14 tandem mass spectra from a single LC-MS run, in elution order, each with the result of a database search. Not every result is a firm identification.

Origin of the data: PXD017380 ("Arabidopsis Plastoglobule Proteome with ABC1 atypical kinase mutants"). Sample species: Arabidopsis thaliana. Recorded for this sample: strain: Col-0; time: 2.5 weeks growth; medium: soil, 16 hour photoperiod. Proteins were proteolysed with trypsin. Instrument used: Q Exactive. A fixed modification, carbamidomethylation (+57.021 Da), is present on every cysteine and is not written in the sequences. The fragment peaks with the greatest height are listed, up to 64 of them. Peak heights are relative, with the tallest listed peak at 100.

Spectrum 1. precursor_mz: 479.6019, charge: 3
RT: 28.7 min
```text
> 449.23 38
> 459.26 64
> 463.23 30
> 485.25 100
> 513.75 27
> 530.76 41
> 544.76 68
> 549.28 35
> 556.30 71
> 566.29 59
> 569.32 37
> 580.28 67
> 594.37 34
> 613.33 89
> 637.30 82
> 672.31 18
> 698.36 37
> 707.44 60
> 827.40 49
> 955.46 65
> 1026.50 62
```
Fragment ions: 698.36 y6, 827.40 y7 +E, 955.46 y9 +GA, 1026.50 y10 +A, 513.75 y10++
Candidate: ILIAAGAEEVGTHR
Assignment confidence: 90%
Chemical formula: C62H105N19O20
Share of listed intensity explained: 21%
Order not shown by the fragments: I1-A4, G6-A7, E9-R14

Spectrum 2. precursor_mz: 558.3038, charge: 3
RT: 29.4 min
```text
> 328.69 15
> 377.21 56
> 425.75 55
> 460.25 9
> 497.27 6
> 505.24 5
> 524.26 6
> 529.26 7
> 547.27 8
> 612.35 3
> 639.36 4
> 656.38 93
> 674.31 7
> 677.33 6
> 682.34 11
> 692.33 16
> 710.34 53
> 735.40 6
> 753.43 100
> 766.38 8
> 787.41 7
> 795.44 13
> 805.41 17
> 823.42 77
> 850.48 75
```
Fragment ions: 460.25 y4, 656.38 y6 +PV, 328.69 y6++, 753.43 y7 +P, 377.21 y7++, 850.48 y8 +P, 425.75 y8++, 547.27 b5, 710.34 b6 +Y, 823.42 b7 +L, 639.36 y6-NH3, 529.26 b5-H2O, 692.33 b6-H2O, 805.41 b7-H2O, 682.34 a6
Candidate: KTTESYLPPPVEGVR
Assignment confidence: 90%
Chemical formula: C75H121N19O24
Share of listed intensity explained: 90%
Order not shown by the fragments: K1-S5, P10-V11, E12-R15

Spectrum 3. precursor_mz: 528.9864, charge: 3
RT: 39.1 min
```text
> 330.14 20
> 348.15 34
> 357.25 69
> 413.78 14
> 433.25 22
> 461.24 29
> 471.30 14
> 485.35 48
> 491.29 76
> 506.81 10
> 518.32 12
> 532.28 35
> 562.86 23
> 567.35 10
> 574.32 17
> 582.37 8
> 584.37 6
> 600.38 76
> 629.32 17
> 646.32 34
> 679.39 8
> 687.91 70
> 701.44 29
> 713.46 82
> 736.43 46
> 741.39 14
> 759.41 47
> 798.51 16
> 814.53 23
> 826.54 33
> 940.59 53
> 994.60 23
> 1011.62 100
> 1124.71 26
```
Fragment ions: 357.25 y3 +PLK, 485.35 y4 +K, 600.38 y5 +D, 713.46 y6 +L, 826.54 y7 +L, 413.78 y7++, 940.59 y8 +N, 1011.62 y9 +A, 1124.71 y10 +I, 562.86 y10++, 687.91 y12++ +SY, 736.43 y13++ +P, 491.29 y13+++, 461.24 b4, 574.32 b5 +I, 759.41 b7 +AN, 582.37 y5-H2O, 994.60 y9-NH3, 679.39 y12-NH3++, 741.39 b7-H2O, 532.28 int PSYIA, 646.32 int PSYIAN
Candidate: LPSYIANLLDKPLK
Assignment confidence: 99%
Chemical formula: C75H125N17O20
Share of listed intensity explained: 81%
Order not shown by the fragments: S3-Y4, P12-K14

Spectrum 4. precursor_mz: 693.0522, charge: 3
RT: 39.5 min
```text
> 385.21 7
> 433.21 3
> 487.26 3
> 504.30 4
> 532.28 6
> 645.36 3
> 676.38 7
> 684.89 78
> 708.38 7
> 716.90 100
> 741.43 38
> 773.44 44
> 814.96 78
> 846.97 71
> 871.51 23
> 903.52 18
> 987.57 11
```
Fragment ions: 716.90 y12++, 773.44 y13++ +L, 846.97 y14++ +F, 903.52 y15++ +L, 385.21 b4, 532.28 b5 +F, 645.36 b6 +L, 987.57 y9-CH4SO, 684.89 y12-CH4SO++, 708.38 y12-NH3++, 814.96 y14-CH4SO++, 871.51 y15-CH4SO++
Candidate: GDVLFLPQRPYM[Oxidation]VLGSLR
Assignment confidence: 60%

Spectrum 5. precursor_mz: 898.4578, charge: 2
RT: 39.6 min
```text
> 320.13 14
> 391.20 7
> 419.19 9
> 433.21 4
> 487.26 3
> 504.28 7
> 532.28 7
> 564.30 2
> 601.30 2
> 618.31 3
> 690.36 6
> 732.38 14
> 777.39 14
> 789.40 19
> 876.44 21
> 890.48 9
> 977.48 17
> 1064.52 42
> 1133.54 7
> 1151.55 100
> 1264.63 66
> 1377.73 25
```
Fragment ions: 419.19 y3 +DER, 532.28 y4 +L, 1151.55 b9, 1264.63 b10 +I, 1377.73 b11 +L, 1133.54 b9-H2O
Candidate: SM[Oxidation]WRRSPSFILDER
Assignment confidence: 45%

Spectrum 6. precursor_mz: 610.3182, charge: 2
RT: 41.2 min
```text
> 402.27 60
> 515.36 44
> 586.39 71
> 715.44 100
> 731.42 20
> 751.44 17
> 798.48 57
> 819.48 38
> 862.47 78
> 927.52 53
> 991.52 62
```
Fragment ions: 402.27 y4, 515.36 y5 +L, 586.39 y6 +A, 715.44 y7 +E, 862.47 y8 +M[Oxidation], 991.52 y9 +E, 798.48 y8-CH4SO, 927.52 y9-CH4SO
Candidate: DLEM[Oxidation]EALAALK
Assignment confidence: 99%
Chemical formula: C52H90N12O19S
Share of listed intensity explained: 88%
Order not shown by the fragments: D1-L2, A8-K11

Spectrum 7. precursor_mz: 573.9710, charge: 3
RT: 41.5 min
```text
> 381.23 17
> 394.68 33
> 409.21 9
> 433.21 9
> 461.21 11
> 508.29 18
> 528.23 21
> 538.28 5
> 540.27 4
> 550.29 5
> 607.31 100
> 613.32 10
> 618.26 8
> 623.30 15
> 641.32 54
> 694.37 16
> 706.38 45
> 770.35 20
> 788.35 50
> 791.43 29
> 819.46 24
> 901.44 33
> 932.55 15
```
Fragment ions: 607.31 y5, 706.38 y6 +V, 819.46 y7 +L, 932.55 y8 +I, 528.23 b5, 641.32 b6 +L, 788.35 b7 +M[Oxidation], 901.44 b8 +I, 623.30 b6-H2O, 770.35 b7-H2O, 613.32 a6, 461.21 int EALM[Oxidation], 540.27 int PEEAL
Candidate: TPEEALM[Oxidation]ILVPEAYK
Assignment confidence: 85%
Chemical formula: C78H126N16O25S
Share of listed intensity explained: 73%
Order not shown by the fragments: T1-A5, P11-K15

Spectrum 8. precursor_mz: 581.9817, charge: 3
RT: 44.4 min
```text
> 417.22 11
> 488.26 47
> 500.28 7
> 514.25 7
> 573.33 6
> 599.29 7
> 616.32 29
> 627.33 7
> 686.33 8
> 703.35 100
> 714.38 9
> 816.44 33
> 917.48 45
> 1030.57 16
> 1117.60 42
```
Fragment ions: 417.22 y3 +QNR, 488.26 y4 +A, 616.32 y5 +Q, 703.35 y6 +S, 816.44 y7 +L, 917.48 y8 +T, 1030.57 y9 +L, 1117.60 y10 +S, 514.25 b5, 599.29 y5-NH3, 686.33 y6-NH3
Candidate: DVGELLSLTLSQAQNR
Assignment confidence: 99%
Chemical formula: C73H126N22O27
Share of listed intensity explained: 92%
Order not shown by the fragments: D1-L5, Q14-R16

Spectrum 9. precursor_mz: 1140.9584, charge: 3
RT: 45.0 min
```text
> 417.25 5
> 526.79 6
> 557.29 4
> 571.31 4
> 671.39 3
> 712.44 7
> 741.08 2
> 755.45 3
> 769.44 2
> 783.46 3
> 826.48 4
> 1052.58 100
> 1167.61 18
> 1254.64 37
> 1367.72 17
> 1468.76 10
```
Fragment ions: 417.25 y3 +LER, 712.44 y6 +PVV, 826.48 y7 +N, 1052.58 y9 +PE, 526.79 y9++, 1167.61 y10 +D, 1254.64 y11 +S, 1367.72 y12 +L, 1468.76 y13 +T, 557.29 b6, 783.46 b8 +II
Candidate: VALTGDIIALAGLKDTITGETLSDPENPVVLER
Assignment confidence: 90%
Chemical formula: C150H254N38O52
Share of listed intensity explained: 94%
Order not shown by the fragments: V1-D6, A9-E20, P25-E26, P28-V30, L31-R33

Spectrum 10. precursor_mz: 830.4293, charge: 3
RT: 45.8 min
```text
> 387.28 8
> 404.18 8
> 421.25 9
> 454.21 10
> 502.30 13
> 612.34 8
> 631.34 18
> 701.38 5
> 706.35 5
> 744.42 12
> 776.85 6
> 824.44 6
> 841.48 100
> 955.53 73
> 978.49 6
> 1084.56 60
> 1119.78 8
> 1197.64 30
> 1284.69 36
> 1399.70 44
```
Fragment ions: 502.30 y4, 631.34 y5 +E, 744.42 y6 +L, 841.48 y7 +P, 955.53 y8 +N, 1084.56 y9 +E, 1197.64 y10 +L, 1284.69 y11 +S, 1399.70 y12 +D, 404.18 b4, 701.38 b7 +ILA, 824.44 y7-NH3, 978.49 y18-NH3++, 612.34 b6-H2O
Candidate: STQSILAANGFDSLENPLEDLVR
Assignment confidence: 99%
Chemical formula: C107H173N29O39
Share of listed intensity explained: 90%
Order not shown by the fragments: S1-S4, I5-A7, A8-F11, D20-R23

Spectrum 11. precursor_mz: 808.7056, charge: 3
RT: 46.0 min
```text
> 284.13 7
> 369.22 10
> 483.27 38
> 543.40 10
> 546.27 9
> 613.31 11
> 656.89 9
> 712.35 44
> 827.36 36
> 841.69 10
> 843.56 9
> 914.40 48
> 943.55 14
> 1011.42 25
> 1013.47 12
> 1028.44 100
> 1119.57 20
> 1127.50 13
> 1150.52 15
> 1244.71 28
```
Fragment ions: 369.22 y3 +PPR, 483.27 y5 +GG, 712.35 y8 +GGD, 827.36 y9 +D, 914.40 y10 +S, 1028.44 y11 +N, 1127.50 y12 +V, 1150.52 b11, 1011.42 y11-NH3, 546.27 b5-H2O
Candidate: SLTDFLTEAGDFVNSDGGDGGPPR
Assignment confidence: 90%
Chemical formula: C103H154N28O40
Share of listed intensity explained: 72%
Order not shown by the fragments: S1-D11, G17-D19, P22-R24

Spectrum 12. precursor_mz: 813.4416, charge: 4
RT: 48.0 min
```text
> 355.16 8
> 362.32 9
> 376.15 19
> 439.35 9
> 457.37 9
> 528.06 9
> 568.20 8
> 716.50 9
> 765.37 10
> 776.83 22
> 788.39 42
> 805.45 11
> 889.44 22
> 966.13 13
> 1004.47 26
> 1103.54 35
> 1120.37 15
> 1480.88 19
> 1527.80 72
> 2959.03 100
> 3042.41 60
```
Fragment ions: 788.39 y7, 889.44 y8 +T, 1004.47 y9 +D, 1103.54 y10 +V, 1527.80 y14, 355.16 int PADA, 376.15 int PDY
Candidate: VLPPITLPADAFPDYIPITIVDTPSSIDNR
Assignment confidence: 60%

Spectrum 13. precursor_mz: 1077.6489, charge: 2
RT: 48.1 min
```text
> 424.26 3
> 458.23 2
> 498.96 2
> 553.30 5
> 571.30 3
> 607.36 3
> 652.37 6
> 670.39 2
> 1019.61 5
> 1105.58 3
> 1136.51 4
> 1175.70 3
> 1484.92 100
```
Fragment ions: 1019.61 y9, 1175.70 y11 +VG, 1484.92 y14 +PVL, 571.30 b6, 670.39 b7 +V, 553.30 b6-H2O, 652.37 b7-H2O
Candidate: ALGVETVPVLVGPVSYLLLSK
Assignment confidence: 60%

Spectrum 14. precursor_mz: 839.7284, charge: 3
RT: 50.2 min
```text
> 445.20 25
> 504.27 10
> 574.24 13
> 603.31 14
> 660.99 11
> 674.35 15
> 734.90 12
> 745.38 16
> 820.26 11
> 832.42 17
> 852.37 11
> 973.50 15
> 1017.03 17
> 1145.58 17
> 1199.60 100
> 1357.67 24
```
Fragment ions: 603.31 y5, 674.35 y6 +A, 745.38 y7 +A, 973.50 y9 +DL, 1199.60 y11 +PE, 1357.67 y13 +GT, 445.20 b3 +[Gln->pyro-Glu]-QFW, 574.24 b4 +E, 832.42 y16-H2O++
Candidate: [Gln->pyro-Glu]-QFWEFDPNLGTPEDLAAVEEAR
Assignment confidence: 90%
Chemical formula: C114H161N27O38
Share of listed intensity explained: 73%
Order not shown by the fragments: Q1-W3, F5-L9, G10-T11, P12-E13, D14-L15, V18-R22